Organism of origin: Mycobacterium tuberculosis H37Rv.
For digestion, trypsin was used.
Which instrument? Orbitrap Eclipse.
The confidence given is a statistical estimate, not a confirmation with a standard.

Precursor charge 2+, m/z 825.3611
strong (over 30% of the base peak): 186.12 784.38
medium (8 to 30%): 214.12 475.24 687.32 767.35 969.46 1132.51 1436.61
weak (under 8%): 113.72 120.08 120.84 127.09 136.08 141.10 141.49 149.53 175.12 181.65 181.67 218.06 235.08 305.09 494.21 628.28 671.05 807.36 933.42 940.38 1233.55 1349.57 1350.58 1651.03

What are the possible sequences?
NVSGC(cam)YGQPPDNWR (0.99)

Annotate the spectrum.
y6 at 784.38; a2 at 186.12; y3 at 475.24; y8 at 969.46; y12 at 1436.61; y9 at 1132.51; b2 at 214.12; y6-17 at 767.35; y5 at 687.32; internal SGC(cam) at 305.09; y11 iso1 at 1350.58; Y immonium at 136.08; y11 at 1349.57; y1 at 175.12; internal GC(cam) at 218.06

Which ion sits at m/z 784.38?
m/z 784.38 is y6: the last 6 residues (PPDNWR), charge 1+.